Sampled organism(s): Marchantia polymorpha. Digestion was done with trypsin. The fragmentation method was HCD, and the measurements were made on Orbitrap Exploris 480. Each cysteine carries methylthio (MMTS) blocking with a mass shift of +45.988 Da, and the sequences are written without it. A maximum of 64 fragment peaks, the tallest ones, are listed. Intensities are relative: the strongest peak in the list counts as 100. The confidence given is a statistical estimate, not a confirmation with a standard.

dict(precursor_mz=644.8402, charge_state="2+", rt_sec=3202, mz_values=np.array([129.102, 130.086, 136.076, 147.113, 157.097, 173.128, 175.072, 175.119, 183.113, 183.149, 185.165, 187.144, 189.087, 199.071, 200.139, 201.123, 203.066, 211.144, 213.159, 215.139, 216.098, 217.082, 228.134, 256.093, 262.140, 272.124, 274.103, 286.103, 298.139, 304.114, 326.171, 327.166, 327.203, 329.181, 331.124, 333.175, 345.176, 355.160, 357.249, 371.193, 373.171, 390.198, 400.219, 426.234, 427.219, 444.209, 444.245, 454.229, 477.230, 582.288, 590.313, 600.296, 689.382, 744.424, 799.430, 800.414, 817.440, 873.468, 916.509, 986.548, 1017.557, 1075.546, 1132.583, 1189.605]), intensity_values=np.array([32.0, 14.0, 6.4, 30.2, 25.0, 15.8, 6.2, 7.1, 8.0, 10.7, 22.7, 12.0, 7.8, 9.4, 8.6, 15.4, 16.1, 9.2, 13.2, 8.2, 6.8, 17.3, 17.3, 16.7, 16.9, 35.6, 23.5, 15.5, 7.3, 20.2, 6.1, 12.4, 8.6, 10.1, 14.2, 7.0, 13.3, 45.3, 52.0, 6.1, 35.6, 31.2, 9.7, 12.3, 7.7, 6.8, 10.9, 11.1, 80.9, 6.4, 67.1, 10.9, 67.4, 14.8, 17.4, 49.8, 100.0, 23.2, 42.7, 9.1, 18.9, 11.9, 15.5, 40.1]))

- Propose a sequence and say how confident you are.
  VGDTVQVISGADK (99%)

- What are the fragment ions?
  147.11 y1 | 262.14 y2 | 333.18 y3 | 390.20 y4 | 477.23 y5 | 590.31 y6 | 689.38 y7 | 817.44 y8 | 916.51 y9 | 1017.56 y10 | 1132.58 y11 | 1189.61 y12 | 157.10 b2 | 272.12 b3 | 373.17 b4 | 600.30 b6 | 130.09 y1-17 | 799.43 y8-18 | 800.41 y8-17 | 400.22 y8-18^2 | 355.16 b4-18 | 454.23 b5-18 | 582.29 b6-18 | 129.10 a2 | 345.18 a4 | 173.13 int. TV-28 | 183.11 int. TV-18 | 185.17 int. VI-28 | 189.09 int. DT-28 | 199.07 int. DT-18 | 200.14 int. VQ-28 | 201.12 int. TV | 213.16 int. VI | 216.10 int. SGA | 217.08 int. DT | 228.13 int. VQ | 256.09 int. GDT-18 | 274.10 int. GDT | 327.20 int. VQV | 329.18 int. TVQ | 331.12 int. SGAD | 444.21 int. DTVQ
Probably co-isolated: SDTLENSSVPIK/2 at m/z 645.33, with 203.07 b2 | 304.11 b3 | 357.25 y3 | 744.42 y7 | 873.47 y8 | 986.55 y9